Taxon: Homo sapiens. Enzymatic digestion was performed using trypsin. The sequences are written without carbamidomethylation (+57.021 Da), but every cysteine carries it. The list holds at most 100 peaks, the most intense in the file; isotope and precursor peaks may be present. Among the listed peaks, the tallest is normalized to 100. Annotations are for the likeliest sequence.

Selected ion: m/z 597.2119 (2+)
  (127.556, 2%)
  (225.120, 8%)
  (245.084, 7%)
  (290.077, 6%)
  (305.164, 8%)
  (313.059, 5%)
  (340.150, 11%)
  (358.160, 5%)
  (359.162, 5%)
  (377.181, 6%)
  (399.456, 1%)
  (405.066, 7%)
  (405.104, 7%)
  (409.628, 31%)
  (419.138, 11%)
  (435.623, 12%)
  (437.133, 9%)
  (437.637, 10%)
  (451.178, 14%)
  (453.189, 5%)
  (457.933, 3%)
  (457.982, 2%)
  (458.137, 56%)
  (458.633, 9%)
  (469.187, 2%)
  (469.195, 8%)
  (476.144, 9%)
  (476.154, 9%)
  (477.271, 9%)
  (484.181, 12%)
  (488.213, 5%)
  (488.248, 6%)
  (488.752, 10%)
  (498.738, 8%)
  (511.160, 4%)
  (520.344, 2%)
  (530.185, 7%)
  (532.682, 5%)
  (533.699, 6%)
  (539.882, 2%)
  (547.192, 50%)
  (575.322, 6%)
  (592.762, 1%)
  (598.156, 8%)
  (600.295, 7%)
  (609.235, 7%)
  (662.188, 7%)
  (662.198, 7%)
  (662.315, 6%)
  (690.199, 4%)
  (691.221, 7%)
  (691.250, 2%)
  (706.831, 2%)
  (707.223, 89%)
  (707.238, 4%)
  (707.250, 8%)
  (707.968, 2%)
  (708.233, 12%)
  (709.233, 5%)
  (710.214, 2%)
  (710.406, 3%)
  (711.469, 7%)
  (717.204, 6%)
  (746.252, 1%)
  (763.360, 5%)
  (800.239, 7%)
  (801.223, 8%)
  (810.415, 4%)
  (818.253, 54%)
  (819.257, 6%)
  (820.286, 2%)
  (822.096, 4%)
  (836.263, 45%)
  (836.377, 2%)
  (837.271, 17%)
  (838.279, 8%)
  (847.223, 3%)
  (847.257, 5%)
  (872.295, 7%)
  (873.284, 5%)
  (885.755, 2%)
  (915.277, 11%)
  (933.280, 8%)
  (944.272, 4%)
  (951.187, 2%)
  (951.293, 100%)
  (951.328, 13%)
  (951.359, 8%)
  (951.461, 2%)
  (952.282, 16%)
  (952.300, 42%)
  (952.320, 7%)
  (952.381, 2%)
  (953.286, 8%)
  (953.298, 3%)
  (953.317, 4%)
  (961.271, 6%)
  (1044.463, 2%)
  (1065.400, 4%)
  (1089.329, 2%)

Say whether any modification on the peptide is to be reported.
Yes, it bears phosphorylation on Y6.

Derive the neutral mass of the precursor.
Neutral mass: 1192.409 Da; formula: (m/z − 1.00728) × 2.

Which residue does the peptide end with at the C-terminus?
Arginine, symbol R.

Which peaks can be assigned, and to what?
951.293 y6
707.223 y4
818.253 y5-H2O
547.192 y3
836.263 y5
409.628 y5-H2O^2+
837.271 y5 isotope
340.150 b3-H2O
476.154 y6^2+
838.279 y5 2nd isotope
225.120 b2-H2O
469.195 b4-H2O
933.280 y6-H2O
819.257 y5-H2O isotope
358.160 b3
532.682 y7^2+
690.199 y4-NH3

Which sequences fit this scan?
1) ELDECY(+79.97)ER, probability 99%

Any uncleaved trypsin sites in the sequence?
No, none.